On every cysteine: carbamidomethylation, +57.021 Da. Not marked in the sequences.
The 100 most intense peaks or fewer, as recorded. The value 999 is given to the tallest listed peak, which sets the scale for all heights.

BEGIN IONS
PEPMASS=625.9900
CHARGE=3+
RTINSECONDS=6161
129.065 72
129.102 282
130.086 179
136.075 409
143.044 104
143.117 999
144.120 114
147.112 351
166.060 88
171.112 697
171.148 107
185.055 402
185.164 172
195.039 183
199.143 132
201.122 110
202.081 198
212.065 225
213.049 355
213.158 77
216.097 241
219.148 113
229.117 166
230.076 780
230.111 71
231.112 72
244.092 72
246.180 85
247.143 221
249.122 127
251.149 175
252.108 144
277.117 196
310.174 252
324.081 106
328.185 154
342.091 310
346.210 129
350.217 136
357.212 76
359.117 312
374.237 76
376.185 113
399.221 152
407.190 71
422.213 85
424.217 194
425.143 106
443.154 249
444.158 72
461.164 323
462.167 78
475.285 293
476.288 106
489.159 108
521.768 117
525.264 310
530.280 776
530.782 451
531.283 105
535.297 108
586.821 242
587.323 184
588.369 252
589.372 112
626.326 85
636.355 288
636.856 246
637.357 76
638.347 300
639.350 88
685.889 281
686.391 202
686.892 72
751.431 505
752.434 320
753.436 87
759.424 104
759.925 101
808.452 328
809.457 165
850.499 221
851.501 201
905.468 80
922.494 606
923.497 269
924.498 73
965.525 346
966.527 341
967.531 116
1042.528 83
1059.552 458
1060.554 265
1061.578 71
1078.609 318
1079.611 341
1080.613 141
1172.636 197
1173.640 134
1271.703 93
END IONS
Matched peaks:
230.076	b2
530.280	y9^2+
922.494	y8
751.431	y6
1059.552	y9
530.782	y9^2+ isotope
136.075	imm(Y)
213.049	b2-NH3
147.112	y1
808.452	y7
752.434	y6 isotope
359.117	b3
342.091	b3-NH3
525.264	y4
638.347	y5
636.355	y11^2+
129.102	y1-H2O
685.889	y12^2+
923.497	y8 isotope
1060.554	y9 isotope
310.174	y2
636.856	y11^2+ isotope
586.821	y10^2+
216.097	TN internal
212.065	b2-H2O
247.143	FV internal
686.391	y12^2+ isotope
202.081	a2
1172.636	y10
277.117	EF internal
424.217	y3
587.323	y10^2+ isotope
130.086	y1-NH3
251.149	IH internal
185.164	VI-CO internal
809.457	y7 isotope
252.108	HN internal
350.217	VIH internal
1173.640	y10 isotope
199.143	VV internal
346.210	FVV internal
249.122	EF-CO internal
521.768	y9-NH3^2+
219.148	FV-CO internal
376.185	EFV internal
489.159	b4-NH3
171.148	VV-CO internal
531.283	y9^2+ 2nd isotope
759.424	y13^2+
759.925	y13^2+ isotope
1271.703	y11
639.350	y5 isotope
753.436	y6 2nd isotope
422.213	IHNG internal
1042.528	y9-NH3
905.468	y8-NH3
213.158	VI internal
637.357	y11^2+ 2nd isotope
924.498	y8 2nd isotope
686.892	y12^2+ 2nd isotope
244.092	NE internal
407.190	y3-NH3
Candidate peptides:
  DNEFVVIHNGIITNYK (very strong, 99%)
Modifications: none
Molecular formula: C85H130N22O26
Calculated mass: 1874.9527 Da
Error: -2.4 ppm
Share of listed intensity explained: 65%
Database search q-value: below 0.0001
Source protein: glutamine--fructose-6-phosphate transaminase (isomerizing) (GFPT2, A0A671WGV0)
Organism: Sparus aurata
Observed mass: 1874.948 Da
Order not shown by the fragments: D1-N2
Probably co-isolated: AVLDVYLTQVK, 2+, precursor 624.86. Ions: b2 171.112, y2 246.180, y3 374.237, b4 399.221, y4 475.285, y5 588.369, y7 850.499, y8 965.525, y9 1078.609

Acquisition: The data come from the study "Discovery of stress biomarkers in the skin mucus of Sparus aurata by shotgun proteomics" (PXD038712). The sample was prepared from Sparus aurata. Digestion enzyme: trypsin. Acquisition instrument: Q Exactive.